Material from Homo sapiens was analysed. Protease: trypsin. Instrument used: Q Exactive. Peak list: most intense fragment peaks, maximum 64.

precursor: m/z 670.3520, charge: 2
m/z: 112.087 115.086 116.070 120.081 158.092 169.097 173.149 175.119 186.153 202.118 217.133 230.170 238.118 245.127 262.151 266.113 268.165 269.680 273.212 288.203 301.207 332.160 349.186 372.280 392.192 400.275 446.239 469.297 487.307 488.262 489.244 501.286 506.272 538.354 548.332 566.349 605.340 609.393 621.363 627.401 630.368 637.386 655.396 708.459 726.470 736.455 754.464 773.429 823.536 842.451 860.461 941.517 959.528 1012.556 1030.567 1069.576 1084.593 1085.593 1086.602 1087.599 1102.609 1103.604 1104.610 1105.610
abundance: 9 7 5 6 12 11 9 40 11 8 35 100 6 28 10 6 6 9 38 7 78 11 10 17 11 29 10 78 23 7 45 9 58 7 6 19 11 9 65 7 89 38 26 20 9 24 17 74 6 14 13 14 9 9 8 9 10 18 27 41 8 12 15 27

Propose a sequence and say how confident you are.
[TMT6plex]-AVS[Phospho]PAVPFSR, very high, 99%

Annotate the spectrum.
112.087 is Imm-R-NH3, 120.081 is Imm-F, 158.092 is y1-NH3, 169.097 is internal PA, 175.119 is y1, 230.170 is intact tag, 245.127 is y2-NH3, 262.151 is y2, 268.165 is internal PAV, 273.212 is a1, 301.207 is b1, 332.160 is internal PFS, 372.280 is a2, 392.192 is y3-NH3, 400.275 is b2, 469.297 is b3-H3PO4, 488.262 is y4-H2O, 489.244 is y4-NH3, 506.272 is y4, 566.349 is b4-H3PO4, 605.340 is y5, 621.363 is prec-H3PO4++, 637.386 is b5-H3PO4, 736.455 is b6-H3PO4, 773.429 is y7, 842.451 is y8-H3PO4, 941.517 is y9-H3PO4

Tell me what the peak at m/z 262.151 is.
Ion: y2. m/z: 262.151. Corresponds to the last 2 residues (SR), charge 1+.

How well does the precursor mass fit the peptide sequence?
By calculation the m/z is 670.3523, which means an error of -0.4 ppm.

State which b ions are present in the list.
b1 and b2.